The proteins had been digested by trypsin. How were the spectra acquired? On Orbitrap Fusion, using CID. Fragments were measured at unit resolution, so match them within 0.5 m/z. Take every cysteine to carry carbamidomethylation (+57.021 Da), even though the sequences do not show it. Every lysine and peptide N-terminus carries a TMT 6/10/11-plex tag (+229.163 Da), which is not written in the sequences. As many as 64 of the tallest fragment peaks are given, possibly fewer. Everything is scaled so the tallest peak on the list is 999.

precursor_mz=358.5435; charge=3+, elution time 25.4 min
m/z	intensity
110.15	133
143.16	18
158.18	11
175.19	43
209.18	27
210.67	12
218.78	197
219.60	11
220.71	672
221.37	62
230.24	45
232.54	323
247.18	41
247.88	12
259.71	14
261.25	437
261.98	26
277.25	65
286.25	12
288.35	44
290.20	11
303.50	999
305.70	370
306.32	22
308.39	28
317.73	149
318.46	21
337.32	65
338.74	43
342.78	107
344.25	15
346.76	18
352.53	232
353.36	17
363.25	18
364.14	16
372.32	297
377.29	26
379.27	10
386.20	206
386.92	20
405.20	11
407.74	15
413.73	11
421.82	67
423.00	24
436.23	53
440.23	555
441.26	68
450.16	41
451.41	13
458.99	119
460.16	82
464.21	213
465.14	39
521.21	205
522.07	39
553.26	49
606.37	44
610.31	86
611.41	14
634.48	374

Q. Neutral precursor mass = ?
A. In daltons, 1072.609, from (m/z − 1.00728) × 3.

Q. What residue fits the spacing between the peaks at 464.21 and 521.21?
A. They sit 57.00 apart, and that matches glycine (G) (residue mass 57.02).

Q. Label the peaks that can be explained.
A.
y_1 175.19
y_4 440.23
y_4++ 220.71
y_5 553.26
y_5++ 277.25
y_6 610.31
y_6++ 305.70
b_2 464.21
b_2++ 232.54
b_3 521.21
b_3++ 261.25
b_4 634.48
b_4++ 317.73
b_5++ 386.20
b_6++ 421.82
a_2 436.23
precursor-H2O+++ 352.53
immonium H 110.15
y_4 isotope 441.26
b_2 isotope 465.14
b_3 isotope 522.07
y_6 isotope 611.41

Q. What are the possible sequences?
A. PHGLHAGR
Confidence: very high, 99%
Next best: nothing close

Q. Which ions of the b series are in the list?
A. b2, b3, b4, b5 and b6.

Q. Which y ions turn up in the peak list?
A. y1, y4, y5 and y6.